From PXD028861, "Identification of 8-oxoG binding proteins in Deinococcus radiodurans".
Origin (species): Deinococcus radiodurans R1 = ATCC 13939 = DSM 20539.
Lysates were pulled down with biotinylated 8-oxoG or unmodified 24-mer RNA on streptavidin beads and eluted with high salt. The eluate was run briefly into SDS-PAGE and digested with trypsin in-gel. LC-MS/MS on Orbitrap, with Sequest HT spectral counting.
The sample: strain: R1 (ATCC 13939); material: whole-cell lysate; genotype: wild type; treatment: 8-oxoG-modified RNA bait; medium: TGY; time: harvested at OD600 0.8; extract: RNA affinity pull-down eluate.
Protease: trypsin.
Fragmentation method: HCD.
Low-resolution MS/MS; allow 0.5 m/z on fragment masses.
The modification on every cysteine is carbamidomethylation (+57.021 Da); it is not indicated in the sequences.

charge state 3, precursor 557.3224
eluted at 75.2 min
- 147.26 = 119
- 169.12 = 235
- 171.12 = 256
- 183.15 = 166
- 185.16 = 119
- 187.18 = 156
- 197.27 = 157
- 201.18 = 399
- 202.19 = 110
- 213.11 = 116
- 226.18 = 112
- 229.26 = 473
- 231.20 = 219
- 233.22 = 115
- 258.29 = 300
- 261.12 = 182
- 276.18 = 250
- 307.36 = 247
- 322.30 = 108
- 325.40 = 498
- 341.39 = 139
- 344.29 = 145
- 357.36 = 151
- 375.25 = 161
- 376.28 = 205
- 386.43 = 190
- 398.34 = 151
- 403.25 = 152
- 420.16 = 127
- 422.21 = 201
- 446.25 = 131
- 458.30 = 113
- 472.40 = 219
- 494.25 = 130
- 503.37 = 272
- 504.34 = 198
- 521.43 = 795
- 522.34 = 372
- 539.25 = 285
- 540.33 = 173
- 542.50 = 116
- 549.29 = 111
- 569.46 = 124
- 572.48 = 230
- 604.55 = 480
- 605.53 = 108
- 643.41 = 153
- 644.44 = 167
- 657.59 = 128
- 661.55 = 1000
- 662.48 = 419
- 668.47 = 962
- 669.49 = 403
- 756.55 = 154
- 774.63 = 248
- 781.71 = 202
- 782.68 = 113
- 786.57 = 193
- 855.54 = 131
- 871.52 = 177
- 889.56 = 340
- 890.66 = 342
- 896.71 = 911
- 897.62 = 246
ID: KPVPVFIDLGTGAVEK (almost certain, 99%)
Mods: none | Error: +0.2 ppm | Explained intensity: 55% | Taxon: Deinococcus radiodurans
Fragment matches: 147.26 = y1, 276.18 = y2, 375.25 = y3, 446.25 = y4, 503.37 = y5, 604.55 = y6, 661.55 = y7, 774.63 = y8, 889.56 = y9, 226.18 = b2, 325.40 = b3, 422.21 = b4, 521.43 = b5, 668.47 = b6, 781.71 = b7, 896.71 = b8, 357.36 = y3-H2O, 644.44 = y7-NH3, 307.36 = b3-H2O, 522.34 = b5 M+1, 605.53 = y6 M+1, 662.48 = y7 M+1, 669.49 = b6 M+1, 782.68 = b7 M+1, 897.62 = b8 M+1